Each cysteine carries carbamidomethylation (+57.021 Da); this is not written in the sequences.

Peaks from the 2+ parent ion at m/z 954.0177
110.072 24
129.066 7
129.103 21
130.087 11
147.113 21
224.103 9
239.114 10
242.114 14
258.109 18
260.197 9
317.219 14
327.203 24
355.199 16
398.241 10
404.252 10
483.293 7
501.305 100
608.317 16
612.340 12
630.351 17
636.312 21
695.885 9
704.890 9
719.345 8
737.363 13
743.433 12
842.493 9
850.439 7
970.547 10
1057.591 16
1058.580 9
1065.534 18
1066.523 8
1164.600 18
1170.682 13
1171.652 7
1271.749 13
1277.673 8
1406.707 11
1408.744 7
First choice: AGEIGAHTLSGAVIEPSGIK 99%
Formula: C83H139N23O28
Matched intensity: 85%
Bond coverage: 15 of 19
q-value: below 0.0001
Protein's organism: Neurospora crassa
Neutral mass: 1906.021 Da
Order not shown by the fragments: A1-G2, I4-A6, G11-A12
Peak identities: imm. H 110.07, b2 129.07, y1-18 129.10, y1-17 130.09, y1 147.11, internal PSG-18 224.10, internal HT 239.11, internal PSG 242.11, b3 258.11, y2 260.20, y3 317.22, internal PSGI 355.20, y4 404.25, y5-18 483.29, y5 501.31, a7 608.32, y6-18 612.34, y6 630.35, b7 636.31, y14-18(2+) 695.89, y14(2+) 704.89, b8-18 719.35, b8 737.36, y7 743.43, y8 842.49, b9 850.44, y10 970.55, y11 1057.59, b12 1065.53, b13 1164.60, y12 1170.68, b14 1277.67

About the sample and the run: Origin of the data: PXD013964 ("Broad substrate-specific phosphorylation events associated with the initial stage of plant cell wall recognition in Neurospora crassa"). Sample from Neurospora crassa. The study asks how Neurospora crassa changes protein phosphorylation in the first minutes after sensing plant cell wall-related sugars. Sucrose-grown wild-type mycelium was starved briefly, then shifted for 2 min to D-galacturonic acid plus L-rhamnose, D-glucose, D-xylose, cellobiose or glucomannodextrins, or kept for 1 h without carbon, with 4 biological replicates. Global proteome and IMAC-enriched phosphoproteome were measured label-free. Sample conditions: strain: FGSC 2489; genotype: wild type; medium: Vogel's salts, pre-grown on 2% sucrose; treatment: cellobiose; dose: 0.5%; time: 2 minute. The peptides come from proteins digested with trypsin. The data come from Q Exactive.